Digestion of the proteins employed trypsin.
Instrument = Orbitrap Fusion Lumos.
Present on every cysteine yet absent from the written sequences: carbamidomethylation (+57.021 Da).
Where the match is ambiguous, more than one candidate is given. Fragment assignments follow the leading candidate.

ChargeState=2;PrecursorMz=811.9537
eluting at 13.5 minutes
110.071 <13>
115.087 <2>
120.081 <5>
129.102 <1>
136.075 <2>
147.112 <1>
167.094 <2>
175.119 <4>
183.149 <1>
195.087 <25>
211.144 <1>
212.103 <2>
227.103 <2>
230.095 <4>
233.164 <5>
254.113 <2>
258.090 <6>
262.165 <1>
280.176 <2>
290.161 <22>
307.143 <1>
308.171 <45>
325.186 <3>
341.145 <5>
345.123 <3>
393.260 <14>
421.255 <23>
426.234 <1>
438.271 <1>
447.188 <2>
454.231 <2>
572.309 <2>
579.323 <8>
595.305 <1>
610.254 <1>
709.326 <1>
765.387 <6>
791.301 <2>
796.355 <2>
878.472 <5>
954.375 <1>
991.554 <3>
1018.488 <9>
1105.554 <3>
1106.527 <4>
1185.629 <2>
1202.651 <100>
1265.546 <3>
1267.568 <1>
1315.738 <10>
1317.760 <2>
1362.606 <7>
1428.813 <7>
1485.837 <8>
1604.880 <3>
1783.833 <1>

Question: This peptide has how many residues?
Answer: 15 residues long.

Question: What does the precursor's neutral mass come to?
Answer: Multiplying (m/z − 1.00728) by 2 gives a neutral mass of 1621.893 Da.

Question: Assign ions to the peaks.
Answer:
| m/z | ion |
|---|---|
| 175.119 | y1 +R |
| 579.323 | y5 |
| 765.387 | y7 +GE |
| 878.472 | y8 +L |
| 991.554 | y9 +L |
| 1202.651 | y11 +PN |
| 1315.738 | y12 +I |
| 1428.813 | y13 +L |
| 1485.837 | y14 +G |
| 195.087 | b2 +HG |
| 308.171 | b3 +L |
| 421.255 | b4 +I |
| 1185.629 | y11-NH3 |
| 290.161 | b3-H2O |
| 167.094 | a2 |
| 280.176 | a3 |
| 393.260 | a4 |
| 183.149 | internal-IP-CO |
| 211.144 | internal-IP |
| 212.103 | internal-PN |
| 325.186 | internal-IPN |
| 438.271 | internal-LIPN |
| 110.071 | imm. H |
| 136.075 | imm. Y |

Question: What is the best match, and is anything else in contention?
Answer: HGLIPNLLGEGIYAR 0.99

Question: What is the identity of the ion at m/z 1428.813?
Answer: The peak at m/z 1428.813 is y13: the last 13 residues (LIPNLLGEGIYAR), charge 1+.

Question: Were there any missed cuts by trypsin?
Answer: No missed sites.

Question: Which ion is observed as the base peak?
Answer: m/z 1202.651: y11, the last 11 residues (PNLLGEGIYAR), charge 1+.

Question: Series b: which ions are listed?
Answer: b2, b3 and b4.